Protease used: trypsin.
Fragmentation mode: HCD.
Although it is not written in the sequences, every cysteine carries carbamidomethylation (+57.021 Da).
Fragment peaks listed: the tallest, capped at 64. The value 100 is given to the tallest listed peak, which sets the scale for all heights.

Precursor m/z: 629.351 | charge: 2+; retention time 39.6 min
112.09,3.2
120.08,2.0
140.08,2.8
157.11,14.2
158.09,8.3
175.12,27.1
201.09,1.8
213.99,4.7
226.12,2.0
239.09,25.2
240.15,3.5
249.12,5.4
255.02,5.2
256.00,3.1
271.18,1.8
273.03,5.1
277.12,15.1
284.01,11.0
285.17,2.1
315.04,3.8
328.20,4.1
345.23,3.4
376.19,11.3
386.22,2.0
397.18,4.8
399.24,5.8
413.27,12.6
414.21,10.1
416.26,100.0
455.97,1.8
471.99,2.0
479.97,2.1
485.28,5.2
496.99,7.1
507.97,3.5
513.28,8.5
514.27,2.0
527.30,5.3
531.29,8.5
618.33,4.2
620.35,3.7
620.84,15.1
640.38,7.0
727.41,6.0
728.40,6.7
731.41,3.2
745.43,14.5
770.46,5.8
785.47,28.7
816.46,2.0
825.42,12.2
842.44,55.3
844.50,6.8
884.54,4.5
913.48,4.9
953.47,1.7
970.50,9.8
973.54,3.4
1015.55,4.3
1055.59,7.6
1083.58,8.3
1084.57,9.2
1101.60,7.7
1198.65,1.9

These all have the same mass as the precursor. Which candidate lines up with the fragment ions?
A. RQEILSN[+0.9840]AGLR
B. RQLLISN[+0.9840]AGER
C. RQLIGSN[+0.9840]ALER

Choice A (RQEILSN[+0.9840]AGLR).

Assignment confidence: 99%
Marked peaks: 416.26 is y4 | 842.44 is b7 | 175.12 is y1 | 620.84 is precursor-NH3^2+ | 157.11 is y1-H2O | 825.42 is b7-NH3 | 414.21 is b3 | 970.50 is b9 | 1084.57 is y10-NH3 | 531.29 is y5 | 158.09 is y1-NH3 | 1083.58 is b10 | 1101.60 is y10 | 1055.59 is a10 | 640.38 is b5 | 844.50 is y8 | 727.41 is b6 | 399.24 is y4-NH3 | 527.30 is b4 | 913.48 is b8 | 397.18 is b3-NH3 | 618.33 is y6 | 328.20 is y3-NH3 | 620.35 is precursor-H2O^2+ | 973.54 is y9 | 345.23 is y3 | 731.41 is y7 | 112.09 is Imm-R-NH3 | 285.17 is b2 | 514.27 is y5-NH3 | 386.22 is a3 | 271.18 is y2-NH3 | 953.47 is b9-NH3